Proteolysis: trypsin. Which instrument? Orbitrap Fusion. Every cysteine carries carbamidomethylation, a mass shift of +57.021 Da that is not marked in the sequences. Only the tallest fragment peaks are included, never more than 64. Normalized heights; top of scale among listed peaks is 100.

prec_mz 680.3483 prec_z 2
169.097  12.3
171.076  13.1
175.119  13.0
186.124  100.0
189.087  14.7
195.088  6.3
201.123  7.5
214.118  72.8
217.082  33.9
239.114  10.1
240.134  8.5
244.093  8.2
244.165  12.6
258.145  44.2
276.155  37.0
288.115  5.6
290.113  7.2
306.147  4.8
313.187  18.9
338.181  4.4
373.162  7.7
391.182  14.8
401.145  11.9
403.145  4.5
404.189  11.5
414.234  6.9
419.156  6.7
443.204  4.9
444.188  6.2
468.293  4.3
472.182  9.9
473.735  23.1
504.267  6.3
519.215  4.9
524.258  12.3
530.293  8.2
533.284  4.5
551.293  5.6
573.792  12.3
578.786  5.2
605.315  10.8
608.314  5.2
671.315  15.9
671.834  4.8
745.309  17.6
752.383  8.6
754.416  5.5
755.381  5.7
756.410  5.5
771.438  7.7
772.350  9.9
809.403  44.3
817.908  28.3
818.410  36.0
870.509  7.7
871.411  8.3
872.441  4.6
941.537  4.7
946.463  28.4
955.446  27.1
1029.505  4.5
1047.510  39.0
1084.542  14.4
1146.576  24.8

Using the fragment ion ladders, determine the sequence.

Since the precursor at m/z 680.3483 has charge 2+, its neutral mass is 1358.682 Da.

Reading the y ions from the C-terminus, with water plus a proton (19.018) as the start:
y2 276.155: +257.137 = possibly E + K, or R + T
y3 391.182: +115.027 = D
y4 504.267: +113.085 = L/I
y5 605.315: +101.048 = T
y6 752.383: +147.068 = F
y7 809.403: +57.020 = G
y8 946.463: +137.060 = H
y9 1047.510: +101.047 = T
y10 1146.576: +99.066 = V
Last y ion to whole peptide (MH+): 213.11 = possibly G + R, or N + V

Beginning at a proton (1.007), read the b ions from the N-terminus:
b2 214.118: +213.111 = possibly G + R, or N + V
b3 313.187: +99.069 = V
b4 414.234: +101.047 = T
b5 551.293: +137.059 = H
b6 608.314: +57.021 = G
b7 755.381: +147.067 = F
b 1084.542: +329.161 = a gap, not read here
Between the last b ion and the whole peptide (MH+ - H2O): 257.14 = possibly E + K, or R + T

From these steps alone: <gap 213.111>VTHGFTLD<gap 257.137>. Each L may be isoleucine.

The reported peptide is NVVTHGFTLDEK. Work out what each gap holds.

- NV: calculated 213.111, observed 213.111
- EK: calculated 257.138, observed 257.137
Whole peptide: calculated 1358.683 Da, measured 1358.682.

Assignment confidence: near certain
Identified fragments: 186.124: a2; 195.088: internal HG; 201.123: internal VT; 214.118: b2; 239.114: internal TH; 258.145: y2-H2O; 276.155: y2; 306.147: internal GFT; 313.187: b3; 338.181: internal VTH; 391.182: y3; 414.234: b4; 443.204: internal THGF; 473.735: y8^2; 504.267: y4; 524.258: y9^2; 533.284: b5-H2O; 551.293: b5; 573.792: y10^2; 605.315: y5; 608.314: b6; 671.834: precursor-NH3^2; 752.383: y6; 755.381: b7; 809.403: y7; 946.463: y8; 1029.505: y9-H2O; 1047.510: y9; 1084.542: b10; 1146.576: y10
Probable co-eluting peptide: TDADPTLRPDPLPEDNDR/3 at m/z 679.66, with 175.119: y1; 217.082: b2; 403.145: b4; 404.189: y3; 519.215: y4; 745.309: y6; 955.446: y8